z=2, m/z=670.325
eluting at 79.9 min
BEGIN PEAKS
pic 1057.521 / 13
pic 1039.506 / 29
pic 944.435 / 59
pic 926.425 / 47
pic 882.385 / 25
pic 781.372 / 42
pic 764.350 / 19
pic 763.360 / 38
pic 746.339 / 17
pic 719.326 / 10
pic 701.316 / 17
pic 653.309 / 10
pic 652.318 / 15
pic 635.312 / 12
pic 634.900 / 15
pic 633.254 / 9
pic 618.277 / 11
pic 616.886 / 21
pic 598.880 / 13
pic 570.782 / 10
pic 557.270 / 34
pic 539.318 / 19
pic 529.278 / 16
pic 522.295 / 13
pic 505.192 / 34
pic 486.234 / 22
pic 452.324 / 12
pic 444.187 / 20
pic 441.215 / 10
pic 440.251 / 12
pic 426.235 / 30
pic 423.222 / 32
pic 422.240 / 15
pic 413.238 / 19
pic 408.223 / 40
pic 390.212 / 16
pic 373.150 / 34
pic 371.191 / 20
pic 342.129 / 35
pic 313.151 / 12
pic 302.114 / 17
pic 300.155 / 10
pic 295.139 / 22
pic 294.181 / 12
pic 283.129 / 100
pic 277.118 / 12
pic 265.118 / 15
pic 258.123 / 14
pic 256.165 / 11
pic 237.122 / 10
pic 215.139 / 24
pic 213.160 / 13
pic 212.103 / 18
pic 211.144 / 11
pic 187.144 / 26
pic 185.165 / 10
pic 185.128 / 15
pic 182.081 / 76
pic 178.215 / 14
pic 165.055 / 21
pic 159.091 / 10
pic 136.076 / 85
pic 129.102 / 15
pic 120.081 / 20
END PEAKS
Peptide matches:
1. QPLTPDEYLTY (confidence 99%)
Mods: none | Elemental formula: C62H90N12O21 | Explained intensity: 53% | Observed mass: 1338.635 Da | Residues whose order the peaks leave open: Q1-T4, P5-E7
Marked peaks: 136.08 is immonium Y; 182.08 is y1+; 187.14 is int. LT-CO; 211.14 is int. PL; 215.14 is int. LT; 265.12 is y2-H2O+; 283.13 is y2+; 342.13 is int. PDE; 422.24 is b4-H2O+; 423.22 is b4-NH3+; 440.25 is b4+; 505.19 is int. PDEY; 618.28 is int. PDEYL; 653.31 is int. PLTPDE; 719.33 is int. PDEYLT; 763.36 is b7-H2O+; 764.35 is b7-NH3+; 781.37 is b7+; 882.39 is y7-H2O+; 926.43 is b8-H2O+; 944.44 is b8+; 1039.51 is b9-H2O+; 1057.52 is b9+

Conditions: The specimen is from Homo sapiens. The sample: extract: HLA-I bound peptides (immunoprecipitation). Protease digestion: not performed. MS/MS on Orbitrap Fusion Lumos, fragmentation by HCD.